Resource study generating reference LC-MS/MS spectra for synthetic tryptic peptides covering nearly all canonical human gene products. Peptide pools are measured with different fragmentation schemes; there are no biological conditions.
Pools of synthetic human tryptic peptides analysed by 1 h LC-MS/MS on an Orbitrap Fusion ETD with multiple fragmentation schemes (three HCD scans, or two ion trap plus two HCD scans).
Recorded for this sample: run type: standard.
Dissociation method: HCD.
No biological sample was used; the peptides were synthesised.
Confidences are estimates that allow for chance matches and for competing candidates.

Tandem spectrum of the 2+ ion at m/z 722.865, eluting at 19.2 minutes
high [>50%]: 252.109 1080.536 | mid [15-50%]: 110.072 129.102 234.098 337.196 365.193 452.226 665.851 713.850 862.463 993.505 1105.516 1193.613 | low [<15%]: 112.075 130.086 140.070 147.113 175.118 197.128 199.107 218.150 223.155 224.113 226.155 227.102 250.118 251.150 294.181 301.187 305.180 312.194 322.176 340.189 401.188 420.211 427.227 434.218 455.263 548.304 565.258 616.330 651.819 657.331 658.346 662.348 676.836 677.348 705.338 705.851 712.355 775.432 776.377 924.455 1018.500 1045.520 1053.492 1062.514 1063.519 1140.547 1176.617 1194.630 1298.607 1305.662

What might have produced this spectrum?
GGHLSMSLNKDSAK (99%)

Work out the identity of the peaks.
147.11 = y1, 218.15 = y2, 305.18 = y3, 420.21 = y4, 548.30 = y5, 662.35 = y6, 775.43 = y7, 862.46 = y8, 993.51 = y9, 1080.54 = y10, 1193.61 = y11, 252.11 = b3, 365.19 = b4, 452.23 = b5, 1140.55 = b11, 1298.61 = b13, 129.10 = y1-18, 130.09 = y1-17, 1063.52 = y10-17, 657.33 = y12-17^2, 234.10 = b3-18, 434.22 = b5-18, 565.26 = b6-18, 224.11 = a3, 337.20 = a4, 223.16 = internal HL-28, 251.15 = internal HL, 110.07 = H immonium

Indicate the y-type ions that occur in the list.
y1, y2, y3, y4, y5, y6, y7, y8, y9, y10 and y11.

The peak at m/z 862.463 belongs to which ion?
m/z 862.463 corresponds to y8, i.e. the last 8 residues (SLNKDSAK), charge 1+.

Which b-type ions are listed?
b3, b4, b5, b11 and b13.